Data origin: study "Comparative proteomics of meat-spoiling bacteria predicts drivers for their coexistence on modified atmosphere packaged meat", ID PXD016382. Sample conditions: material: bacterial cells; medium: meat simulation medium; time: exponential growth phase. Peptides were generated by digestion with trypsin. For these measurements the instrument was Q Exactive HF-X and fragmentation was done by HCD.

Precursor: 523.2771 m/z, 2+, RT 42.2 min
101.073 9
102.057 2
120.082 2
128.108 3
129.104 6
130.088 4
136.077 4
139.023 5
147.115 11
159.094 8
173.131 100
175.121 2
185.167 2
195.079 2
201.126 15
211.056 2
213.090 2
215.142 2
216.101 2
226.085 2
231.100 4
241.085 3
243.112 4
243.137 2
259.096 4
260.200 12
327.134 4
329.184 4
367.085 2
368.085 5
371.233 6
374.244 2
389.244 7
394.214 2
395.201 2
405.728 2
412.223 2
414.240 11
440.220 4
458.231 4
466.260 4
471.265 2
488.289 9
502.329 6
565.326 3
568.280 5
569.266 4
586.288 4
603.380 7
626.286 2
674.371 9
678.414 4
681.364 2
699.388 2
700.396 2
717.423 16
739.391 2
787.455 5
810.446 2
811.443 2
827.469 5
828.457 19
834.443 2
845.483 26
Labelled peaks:
y1: 147.12
y3: 374.24
y4: 488.29
y5: 674.37
y6: 787.46
b2: 259.10
y1-H2O: 129.10
y1-NH3: 130.09
y4-NH3: 471.27
b2-H2O: 241.09
a1: 102.06
a2: 231.10
Imm-Q: 101.07
Imm-W: 159.09
Proposed peptides:
1) EELWNQVK (very high)
Chemical formula: C47H72N12O15
Theoretical neutral mass: 1044.5240 Da
Error: +14.9 ppm
Matched intensity: 19%
Measured neutral mass: 1044.540 Da
Order not fixed by the main ion series: Q6-V7
Probably mixed in: SIQNTLEIK (2+), giving b2 201.13, y2 260.20, b3 329.18, y3 389.24, y4 502.33, y5 603.38, y6 717.42, y7 845.48